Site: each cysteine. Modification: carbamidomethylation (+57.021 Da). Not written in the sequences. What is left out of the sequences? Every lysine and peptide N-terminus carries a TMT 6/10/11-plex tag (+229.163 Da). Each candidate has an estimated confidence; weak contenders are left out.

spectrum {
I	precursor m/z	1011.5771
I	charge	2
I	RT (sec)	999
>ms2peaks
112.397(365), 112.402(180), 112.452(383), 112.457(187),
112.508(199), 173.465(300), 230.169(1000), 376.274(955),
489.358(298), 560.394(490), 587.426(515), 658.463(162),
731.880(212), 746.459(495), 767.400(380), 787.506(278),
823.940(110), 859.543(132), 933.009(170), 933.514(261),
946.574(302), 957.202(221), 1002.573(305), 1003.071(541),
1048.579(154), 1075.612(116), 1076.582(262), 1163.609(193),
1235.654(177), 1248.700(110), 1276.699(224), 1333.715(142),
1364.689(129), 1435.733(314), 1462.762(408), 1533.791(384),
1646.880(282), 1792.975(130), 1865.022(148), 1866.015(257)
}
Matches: {"KAECESIGEAIK": "99%"}
Mods: only the fixed ones; Formula: C79[13C]12H155N18[15N]3O27S; Intensity explained: 76%; Cleavages seen: 11 of 11; Taxon: Chaetomium thermophilum
Assigned peaks:
* 230.169 = whole tag
* 376.274 = y1
* 1003.071 = p-NH3++
* 587.426 = b1
* 746.459 = y5
* 560.394 = y3
* 1462.762 = b9
* 1533.791 = b10
* 767.400 = b10++
* 1435.733 = y11
* 1002.573 = p-H2O++
* 946.574 = y7
* 489.358 = y2
* 1646.880 = b11
* 787.506 = b3
* 1076.582 = b5
* 1276.699 = b7
* 731.880 = b9++
* 1163.609 = b6
* 1235.654 = y9
* 658.463 = b2
* 1048.579 = a5
* 1333.715 = b8
* 859.543 = y6
* 1364.689 = y10
* 1075.612 = y8
* 823.940 = b11++
* 1248.700 = a7

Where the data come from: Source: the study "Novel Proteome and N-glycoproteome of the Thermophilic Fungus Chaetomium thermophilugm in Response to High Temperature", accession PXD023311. Origin (species): Thermochaetoides thermophila. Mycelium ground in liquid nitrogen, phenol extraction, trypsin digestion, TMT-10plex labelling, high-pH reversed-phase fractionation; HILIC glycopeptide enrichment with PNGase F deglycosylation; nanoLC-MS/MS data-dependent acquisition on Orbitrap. Experimental condition: strain: CGMCC 3.17990; material: mycelium; medium: CCM medium; time: 3 days growth; temperature: 30, 50 and 55 °C mixed in one TMT set; fraction: 14. Cleavage enzyme: trypsin. Instrument = Q Exactive Plus; fragmentation = HCD.